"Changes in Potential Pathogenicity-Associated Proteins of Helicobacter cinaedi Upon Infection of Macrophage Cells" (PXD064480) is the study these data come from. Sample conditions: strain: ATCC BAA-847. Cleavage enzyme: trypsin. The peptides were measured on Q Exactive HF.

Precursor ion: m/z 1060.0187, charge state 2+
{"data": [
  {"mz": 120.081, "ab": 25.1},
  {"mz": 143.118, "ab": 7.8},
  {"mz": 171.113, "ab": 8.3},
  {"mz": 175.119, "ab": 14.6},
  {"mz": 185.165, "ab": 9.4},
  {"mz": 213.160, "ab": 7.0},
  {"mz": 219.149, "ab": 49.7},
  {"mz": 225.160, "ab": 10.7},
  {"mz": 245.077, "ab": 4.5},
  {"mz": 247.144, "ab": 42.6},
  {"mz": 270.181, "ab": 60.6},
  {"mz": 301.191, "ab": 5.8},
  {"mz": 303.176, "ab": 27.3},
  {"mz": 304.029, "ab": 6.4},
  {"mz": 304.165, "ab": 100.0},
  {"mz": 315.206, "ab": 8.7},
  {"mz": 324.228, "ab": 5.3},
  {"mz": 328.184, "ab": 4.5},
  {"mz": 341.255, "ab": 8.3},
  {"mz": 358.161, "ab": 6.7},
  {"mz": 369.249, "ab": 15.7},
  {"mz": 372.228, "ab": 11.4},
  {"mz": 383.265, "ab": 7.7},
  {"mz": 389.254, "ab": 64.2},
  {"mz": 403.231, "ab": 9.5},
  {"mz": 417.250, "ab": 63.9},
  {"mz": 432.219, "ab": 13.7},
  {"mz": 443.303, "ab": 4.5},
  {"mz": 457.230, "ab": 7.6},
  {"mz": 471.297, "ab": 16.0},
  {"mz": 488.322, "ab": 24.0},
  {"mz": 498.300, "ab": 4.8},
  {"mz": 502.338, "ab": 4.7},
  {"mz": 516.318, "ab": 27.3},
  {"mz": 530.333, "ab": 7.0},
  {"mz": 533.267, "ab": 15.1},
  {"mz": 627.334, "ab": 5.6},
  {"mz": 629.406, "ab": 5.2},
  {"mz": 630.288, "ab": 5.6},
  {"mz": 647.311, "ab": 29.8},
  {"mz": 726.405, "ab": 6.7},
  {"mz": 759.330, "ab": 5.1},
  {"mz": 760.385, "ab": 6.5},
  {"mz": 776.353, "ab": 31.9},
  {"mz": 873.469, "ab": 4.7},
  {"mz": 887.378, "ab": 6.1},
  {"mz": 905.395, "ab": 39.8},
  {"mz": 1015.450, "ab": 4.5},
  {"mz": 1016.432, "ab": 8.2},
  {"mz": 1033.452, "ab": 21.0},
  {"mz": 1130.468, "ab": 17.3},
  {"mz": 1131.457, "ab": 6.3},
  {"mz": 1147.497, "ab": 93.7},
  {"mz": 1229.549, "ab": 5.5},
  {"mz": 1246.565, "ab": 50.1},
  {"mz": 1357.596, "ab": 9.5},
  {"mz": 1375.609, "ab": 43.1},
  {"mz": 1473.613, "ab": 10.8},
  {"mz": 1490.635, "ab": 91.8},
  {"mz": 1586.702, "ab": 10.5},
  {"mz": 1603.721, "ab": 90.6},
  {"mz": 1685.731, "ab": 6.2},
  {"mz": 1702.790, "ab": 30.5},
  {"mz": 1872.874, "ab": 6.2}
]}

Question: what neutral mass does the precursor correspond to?
2118.023 Da, calculated as (m/z − 1.00728) × 2.

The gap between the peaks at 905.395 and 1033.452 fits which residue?
The separation is 128.057, consistent with glutamine (Q) at residue mass 128.059.

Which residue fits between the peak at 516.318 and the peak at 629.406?
That is a gap of 113.088, so it matches leucine or isoleucine (L/I) (residue mass 113.084).

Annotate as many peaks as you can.
175.119	y1
303.176	y2
432.219	y3
533.267	y4
647.311	y5
776.353	y6
905.395	y7
1033.452	y8
1147.497	y9
1246.565	y10
1375.609	y11
1490.635	y12
1603.721	y13
1702.790	y14
247.144	b2
304.165	b3
417.250	b4
516.318	b5
629.406	b6
873.469	b8
630.288	y5-NH3
759.330	y6-NH3
887.378	y7-H2O
1015.450	y8-H2O
1016.432	y8-NH3
1130.468	y9-NH3
1229.549	y10-NH3
1357.596	y11-H2O
1473.613	y12-NH3
1586.702	y13-NH3
219.149	a2
389.254	a4
488.322	a5
143.118	int. GL-CO
171.113	int. GL
185.165	int. LV-CO
213.160	int. LV
245.077	int. DE
270.181	int. VGL
328.184	int. VID
358.161	int. IDE
369.249	int. VGLV
383.265	int. GLVI
457.230	int. VIDE
120.081	imm(F)

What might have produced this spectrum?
{"FVGLVIDEVNQEENTEQR": "secure"}